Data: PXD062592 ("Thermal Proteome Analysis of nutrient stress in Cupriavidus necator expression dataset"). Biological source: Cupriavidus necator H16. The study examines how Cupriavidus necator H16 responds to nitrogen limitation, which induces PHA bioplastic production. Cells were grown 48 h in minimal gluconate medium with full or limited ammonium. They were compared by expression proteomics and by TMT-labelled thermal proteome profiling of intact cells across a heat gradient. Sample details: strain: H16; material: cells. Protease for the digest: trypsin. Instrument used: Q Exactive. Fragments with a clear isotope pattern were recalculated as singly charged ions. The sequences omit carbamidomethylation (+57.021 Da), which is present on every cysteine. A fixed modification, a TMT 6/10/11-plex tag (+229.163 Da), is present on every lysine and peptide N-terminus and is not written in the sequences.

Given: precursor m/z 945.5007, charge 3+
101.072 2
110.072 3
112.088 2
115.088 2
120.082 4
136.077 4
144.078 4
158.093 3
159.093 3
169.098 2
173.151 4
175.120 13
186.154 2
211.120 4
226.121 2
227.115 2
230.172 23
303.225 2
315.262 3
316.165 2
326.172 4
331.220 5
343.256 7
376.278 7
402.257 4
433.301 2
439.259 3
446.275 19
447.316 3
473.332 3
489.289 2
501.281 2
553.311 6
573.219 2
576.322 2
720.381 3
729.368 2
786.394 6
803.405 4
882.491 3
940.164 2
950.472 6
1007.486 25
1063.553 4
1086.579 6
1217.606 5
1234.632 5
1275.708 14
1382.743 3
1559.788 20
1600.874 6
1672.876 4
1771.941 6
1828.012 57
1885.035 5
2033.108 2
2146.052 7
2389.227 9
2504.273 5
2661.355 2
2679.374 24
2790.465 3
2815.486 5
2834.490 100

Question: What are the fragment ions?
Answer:
* 175.120 = y1 +R
* 446.275 = y4 +LSA
* 803.405 = y9
* 950.472 = y10 +F
* 1063.553 = y11 +I
* 1275.708 = y13 +LV
* 1600.874 = y16 +PLD
* 1828.012 = y18 +AR
* 1086.579 = y22^2
* 2504.273 = y26
* 331.220 = b1 +T
* 402.257 = b2 +A
* 489.289 = b3 +S
* 576.322 = b4 +S
* 720.381 = b6 +SG
* 1007.486 = b9 +TAD
* 1234.632 = b11 +AR
* 1559.788 = b14 +PLD
* 1672.876 = b15 +L
* 1771.941 = b16 +V
* 1885.035 = b17 +I
* 2389.227 = b23
* 158.093 = y1-17
* 316.165 = y3-17
* 1217.606 = b11-17
* 303.225 = a1
* 2834.490 = prec
* 326.172 = int(PLD)
* 439.259 = int(PLDL)
* 112.088 = Imm-R-17
* 120.082 = Imm-F
* 230.172 = intact tag

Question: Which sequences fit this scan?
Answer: TASSSGTADARPLDLVIFGGAGDLSAR
Confidence: 99%
Lower-ranked matches: -

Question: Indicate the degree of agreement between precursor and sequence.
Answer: With a calculated m/z of 945.4997, the error comes to +1.1 ppm.

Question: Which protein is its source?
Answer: Glucose-6-phosphate 1-dehydrogenase (zwf1, Q0KEV4), residues 6 to 32.

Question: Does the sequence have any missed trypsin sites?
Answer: Zero missed sites.